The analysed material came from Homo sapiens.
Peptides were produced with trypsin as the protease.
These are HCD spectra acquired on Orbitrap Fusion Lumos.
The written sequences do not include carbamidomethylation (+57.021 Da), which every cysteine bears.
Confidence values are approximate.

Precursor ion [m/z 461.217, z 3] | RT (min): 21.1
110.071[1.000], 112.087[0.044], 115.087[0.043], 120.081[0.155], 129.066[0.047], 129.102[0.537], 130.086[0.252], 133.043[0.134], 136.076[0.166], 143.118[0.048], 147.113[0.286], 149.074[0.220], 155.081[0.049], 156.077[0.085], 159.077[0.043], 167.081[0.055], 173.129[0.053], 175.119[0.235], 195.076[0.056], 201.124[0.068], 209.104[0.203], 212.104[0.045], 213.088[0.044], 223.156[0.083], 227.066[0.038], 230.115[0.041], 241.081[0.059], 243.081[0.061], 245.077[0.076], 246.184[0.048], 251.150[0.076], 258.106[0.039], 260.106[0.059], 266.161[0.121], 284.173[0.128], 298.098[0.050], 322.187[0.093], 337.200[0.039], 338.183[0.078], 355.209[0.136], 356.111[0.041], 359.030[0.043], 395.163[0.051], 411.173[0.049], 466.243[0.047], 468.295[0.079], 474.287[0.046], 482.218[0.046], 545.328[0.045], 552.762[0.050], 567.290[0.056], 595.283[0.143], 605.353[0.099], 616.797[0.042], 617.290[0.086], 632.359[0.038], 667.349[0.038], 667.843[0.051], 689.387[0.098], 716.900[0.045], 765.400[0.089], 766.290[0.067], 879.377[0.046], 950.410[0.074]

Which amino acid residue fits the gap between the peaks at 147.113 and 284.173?
Gap 137.060: histidine (H), residue mass 137.059.

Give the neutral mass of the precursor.
1380.629 Da, where the mass equals 3 times (m/z − 1.00728).

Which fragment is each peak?
147.113 y1 +K
284.173 y2 +H
355.209 y3 +A
468.295 y4 +I
605.353 y5 +H
260.106 b2 +MQ
129.102 y1-H2O
130.086 y1-NH3
266.161 y2-H2O
337.200 y3-H2O
338.183 y3-NH3
552.762 y9-H2O++
616.797 y10-H2O++
617.290 y10-NH3++
243.081 b2-NH3
322.187 internal-HIA
482.218 internal-CHIA
110.071 imm(H)
133.043 imm(C(cam))

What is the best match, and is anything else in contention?
MQEDLCHIAHK
Conf.: 99%

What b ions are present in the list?
b2.

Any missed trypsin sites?
It has none.

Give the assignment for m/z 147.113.
Identity of m/z 147.113: y1 - the last residue (K), charge 1+.

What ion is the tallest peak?
Ion imm(H) is the peak at m/z 110.071: the immonium ion of histidine.